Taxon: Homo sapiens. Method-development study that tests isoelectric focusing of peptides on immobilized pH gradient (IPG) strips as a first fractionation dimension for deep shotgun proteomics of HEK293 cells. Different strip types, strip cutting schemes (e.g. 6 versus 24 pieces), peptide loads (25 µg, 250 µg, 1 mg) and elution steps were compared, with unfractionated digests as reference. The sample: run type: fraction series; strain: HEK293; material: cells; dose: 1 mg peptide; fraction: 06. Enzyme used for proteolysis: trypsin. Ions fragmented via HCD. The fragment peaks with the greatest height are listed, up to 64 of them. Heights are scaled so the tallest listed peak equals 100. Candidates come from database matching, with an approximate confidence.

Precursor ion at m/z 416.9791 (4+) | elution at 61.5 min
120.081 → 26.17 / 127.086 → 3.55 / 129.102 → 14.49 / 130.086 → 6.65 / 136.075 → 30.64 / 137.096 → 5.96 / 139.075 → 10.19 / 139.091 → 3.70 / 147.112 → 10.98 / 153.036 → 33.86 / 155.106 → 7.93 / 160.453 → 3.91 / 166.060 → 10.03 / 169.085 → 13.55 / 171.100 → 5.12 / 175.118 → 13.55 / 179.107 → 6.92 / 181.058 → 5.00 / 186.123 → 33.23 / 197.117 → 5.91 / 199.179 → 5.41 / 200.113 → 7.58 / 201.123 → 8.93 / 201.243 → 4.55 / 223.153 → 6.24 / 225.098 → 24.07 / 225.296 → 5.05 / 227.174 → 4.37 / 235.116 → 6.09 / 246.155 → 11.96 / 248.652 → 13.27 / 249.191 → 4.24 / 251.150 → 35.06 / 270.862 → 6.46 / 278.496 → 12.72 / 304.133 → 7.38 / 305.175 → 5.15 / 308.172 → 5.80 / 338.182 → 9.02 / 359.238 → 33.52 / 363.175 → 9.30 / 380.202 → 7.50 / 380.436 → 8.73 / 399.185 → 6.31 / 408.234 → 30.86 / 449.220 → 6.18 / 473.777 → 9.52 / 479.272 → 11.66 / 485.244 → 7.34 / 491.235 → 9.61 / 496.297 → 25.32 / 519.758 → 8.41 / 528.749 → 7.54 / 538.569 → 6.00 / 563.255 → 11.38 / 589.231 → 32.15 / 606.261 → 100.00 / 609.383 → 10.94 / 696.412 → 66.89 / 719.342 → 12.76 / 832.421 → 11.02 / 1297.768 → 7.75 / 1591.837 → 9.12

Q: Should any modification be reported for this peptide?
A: Yes, the peptide has carbamylation on the N-terminus.

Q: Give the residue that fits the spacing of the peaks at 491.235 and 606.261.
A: With a residue mass of 115.027, aspartate (D) matches the gap of 115.026.

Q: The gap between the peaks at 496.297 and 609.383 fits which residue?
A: Between the peaks lies a gap of 113.086, matching leucine or isoleucine (L/I), for which the residue mass is 113.084.

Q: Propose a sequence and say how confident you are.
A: (+43.01)-RYQDIIHSIHLAR
Confidence in the match: 0.99
Alternative assignments: none close

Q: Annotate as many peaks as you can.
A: 175.118 (y1), 246.155 (y2), 359.238 (y3), 496.297 (y4), 248.652 (y4++), 609.383 (y5), 696.412 (y6), 278.496 (y7+++), 473.777 (y8++), 200.113 (b1), 363.175 (b2), 491.235 (b3), 606.261 (b4), 719.342 (b5), 832.421 (b6), 485.244 (b7++), 479.272 (y4-NH3), 408.234 (y7-H2O++), 589.231 (b4-NH3), 519.758 (b8-H2O++), 199.179 (internal-II-CO), 201.123 (internal-SI), 223.153 (internal-IH-CO), 225.098 (internal-HS), 227.174 (internal-II), 251.150 (internal-IH), 338.182 (internal-IHS), 136.075 (imm Y)

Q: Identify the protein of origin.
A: Tyrosine-protein kinase BAZ1B (BAZ1B, Q9UIG0), residues 1024 to 1036.